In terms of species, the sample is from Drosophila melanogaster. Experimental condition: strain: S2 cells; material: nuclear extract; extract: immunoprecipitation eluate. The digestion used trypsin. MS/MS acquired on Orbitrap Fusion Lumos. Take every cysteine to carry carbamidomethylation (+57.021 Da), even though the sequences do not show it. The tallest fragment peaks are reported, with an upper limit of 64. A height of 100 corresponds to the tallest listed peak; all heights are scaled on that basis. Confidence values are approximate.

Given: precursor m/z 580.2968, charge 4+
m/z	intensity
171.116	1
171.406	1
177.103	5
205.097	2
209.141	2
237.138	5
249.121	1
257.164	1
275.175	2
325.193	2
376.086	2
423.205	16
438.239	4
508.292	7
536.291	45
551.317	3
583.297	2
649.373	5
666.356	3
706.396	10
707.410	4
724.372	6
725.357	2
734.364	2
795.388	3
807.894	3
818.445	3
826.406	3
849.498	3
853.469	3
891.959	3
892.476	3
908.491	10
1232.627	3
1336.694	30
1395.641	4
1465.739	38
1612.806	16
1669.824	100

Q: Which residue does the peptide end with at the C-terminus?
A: Lysine [K].

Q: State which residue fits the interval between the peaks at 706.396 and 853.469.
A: Difference 147.073, in line with phenylalanine (F) (residue mass 147.068).

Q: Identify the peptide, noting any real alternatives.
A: HVADILGFEGNEKLEDLYQK [99%]

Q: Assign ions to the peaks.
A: y2 +QK at 275.175; y3 +Y at 438.239; y4 +L at 551.317; y5 +D at 666.356; y6 +E at 795.388; y7 +L at 908.491; y11 at 1336.694; y12 +E at 1465.739; y13 +F at 1612.806; y14 +G at 1669.824; y15++ +L at 891.959; b2 +HV at 237.138; b4 +AD at 423.205; b5 +I at 536.291; b6 +L at 649.373; b6++ at 325.193; b7 +G at 706.396; b8 +F at 853.469; y2-H2O at 257.164; y12-H2O++ at 724.372; y14-H2O++ at 826.406; a2 at 209.141; a5 at 508.292; int VA at 171.116

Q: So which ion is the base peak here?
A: What appears at m/z 1669.824 is y14, namely the last 14 residues (GFEGNEKLEDLYQK), charge 1+.

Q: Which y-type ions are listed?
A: y2, y3, y4, y5, y6, y7, y11, y12, y13, y14 and y15.

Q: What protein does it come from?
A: Eukaryotic translation initiation factor 2 subunit 1 (eIF2alpha, P41374), residues 113 to 132.